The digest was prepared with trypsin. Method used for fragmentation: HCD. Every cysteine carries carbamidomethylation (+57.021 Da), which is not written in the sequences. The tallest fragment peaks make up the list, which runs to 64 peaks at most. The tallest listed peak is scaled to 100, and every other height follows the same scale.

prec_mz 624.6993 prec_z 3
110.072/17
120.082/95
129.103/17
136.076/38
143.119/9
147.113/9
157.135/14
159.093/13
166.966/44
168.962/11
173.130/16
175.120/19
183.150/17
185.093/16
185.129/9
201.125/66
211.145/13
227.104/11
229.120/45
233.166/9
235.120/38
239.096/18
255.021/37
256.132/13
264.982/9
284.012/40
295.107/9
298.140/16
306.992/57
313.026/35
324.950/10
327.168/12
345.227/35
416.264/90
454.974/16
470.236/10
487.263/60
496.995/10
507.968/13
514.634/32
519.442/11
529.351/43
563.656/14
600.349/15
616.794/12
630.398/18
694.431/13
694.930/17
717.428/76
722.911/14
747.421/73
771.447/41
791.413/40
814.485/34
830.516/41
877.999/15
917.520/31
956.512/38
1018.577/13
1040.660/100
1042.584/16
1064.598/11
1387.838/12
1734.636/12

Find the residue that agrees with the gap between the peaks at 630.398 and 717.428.
The observed gap, 87.030, agrees with the residue mass of serine (S), 87.032.

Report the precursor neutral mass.
Multiplying (m/z − 1.00728) by 3 gives a neutral mass of 1871.076 Da.

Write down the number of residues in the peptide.
17 residues long.

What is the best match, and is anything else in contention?
VEQQPHLPLLSTLAGIR
Confidence: 99%
Not ruled out: none

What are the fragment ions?
m/z 110.072: imm H
m/z 175.120: y1
m/z 201.125: a2
m/z 229.120: b2
m/z 345.227: y3
m/z 416.264: y4
m/z 529.351: y5
m/z 630.398: y6
m/z 694.431: y13^2
m/z 694.930: y13^2 isotope
m/z 717.428: y7
m/z 830.516: y8
m/z 877.999: y16-18^2
m/z 1040.660: y10
m/z 1042.584: b9
m/z 1387.838: y13

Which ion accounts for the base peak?
The ion observed at m/z 1040.660 is y10. It represents the last 10 residues (PLLSTLAGIR), charge 1+.

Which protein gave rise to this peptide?
Epithelial sodium channel subunit delta (SCNN1D, P51172), residues 474 to 490.

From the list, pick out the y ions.
y1, y3, y4, y5, y6, y7, y8, y10 and y13.

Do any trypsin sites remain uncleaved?
Zero.